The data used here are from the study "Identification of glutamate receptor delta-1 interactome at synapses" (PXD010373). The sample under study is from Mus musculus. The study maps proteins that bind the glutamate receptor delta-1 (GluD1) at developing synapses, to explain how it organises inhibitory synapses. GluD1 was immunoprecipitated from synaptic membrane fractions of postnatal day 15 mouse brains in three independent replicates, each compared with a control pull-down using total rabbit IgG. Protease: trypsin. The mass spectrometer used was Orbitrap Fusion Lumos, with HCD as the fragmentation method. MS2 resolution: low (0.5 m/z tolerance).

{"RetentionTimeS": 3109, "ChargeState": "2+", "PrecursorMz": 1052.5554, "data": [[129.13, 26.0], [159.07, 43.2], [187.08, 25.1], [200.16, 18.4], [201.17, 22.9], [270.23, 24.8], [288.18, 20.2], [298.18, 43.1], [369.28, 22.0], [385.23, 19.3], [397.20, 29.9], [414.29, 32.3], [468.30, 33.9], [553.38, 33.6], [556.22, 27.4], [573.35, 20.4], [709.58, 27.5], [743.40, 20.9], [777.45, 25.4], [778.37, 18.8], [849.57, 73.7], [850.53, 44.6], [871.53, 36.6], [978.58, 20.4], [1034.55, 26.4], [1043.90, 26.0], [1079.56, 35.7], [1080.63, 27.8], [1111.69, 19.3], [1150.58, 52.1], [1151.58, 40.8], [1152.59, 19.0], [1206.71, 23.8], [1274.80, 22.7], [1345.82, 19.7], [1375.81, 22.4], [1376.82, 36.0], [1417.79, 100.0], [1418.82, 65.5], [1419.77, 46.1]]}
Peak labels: 1417.79 = y(14), 849.57 = y(8), 1418.82 = y(14) M+1, 1150.58 = y(11), 850.53 = y(8) M+1, 1151.58 = y(11) M+1, 1079.56 = y(10), 553.38 = y(5), 1080.63 = y(10) M+1, 709.58 = y(14)(2+), 556.22 = b(6)-NH3, 1043.90 = parent-H2O(2+), 270.23 = y(2)-H2O or b(3)-H2O, 201.17 = b(2), 369.28 = b(4)-H2O, 573.35 = b(6), 978.58 = y(9), 288.18 = b(3) or y(2), 385.23 = y(3)
Sequence: SISVGENPGLATEPQAPAPIR (confidence 99%)
Formula: C91H150N26O31
Precursor error: +0.1 ppm
Intensity explained: 54%
Bond coverage: 9 of 20
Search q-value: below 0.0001
Protein: Mapkbp1 protein (Mapkbp1, Q921Q9)
Position in protein: 411-431
Species: Mus musculus
Neutral mass: 2103.096 Da